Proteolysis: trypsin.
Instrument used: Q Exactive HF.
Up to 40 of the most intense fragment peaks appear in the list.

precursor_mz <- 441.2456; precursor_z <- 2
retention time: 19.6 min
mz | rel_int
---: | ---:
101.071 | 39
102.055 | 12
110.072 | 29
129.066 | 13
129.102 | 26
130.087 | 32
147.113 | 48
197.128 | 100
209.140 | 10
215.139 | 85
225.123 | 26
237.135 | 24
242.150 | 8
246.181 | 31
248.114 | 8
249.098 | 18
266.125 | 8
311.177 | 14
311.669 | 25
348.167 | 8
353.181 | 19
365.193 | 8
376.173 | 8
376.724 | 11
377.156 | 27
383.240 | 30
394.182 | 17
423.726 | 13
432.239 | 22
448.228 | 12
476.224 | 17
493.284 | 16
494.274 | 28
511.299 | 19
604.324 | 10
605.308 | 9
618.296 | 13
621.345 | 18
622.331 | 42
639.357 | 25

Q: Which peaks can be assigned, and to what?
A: 147.113: y1+, 246.181: y2+, 383.240: y3+, 511.299: y4+, 639.357: y5+, 376.724: y6++, 129.102: y1-H2O+, 130.087: y1-NH3+, 493.284: y4-H2O+, 494.274: y4-NH3+, 622.331: y5-NH3+, 311.669: y5-NH3++, 225.123: b2-H2O+, 353.181: b3-H2O+, 618.296: b5-H2O+, 102.055: a1+, 215.139: a2+, 432.239: parent-H2O++, 209.140: HV-CO internal, 237.135: HV internal, 242.150: LQ internal, 266.125: QH internal, 365.193: QHV internal, 394.182: QQH internal, 101.071: Q immonium, 110.072: H immonium

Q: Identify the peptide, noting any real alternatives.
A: ELQQHVK
Certainty: very high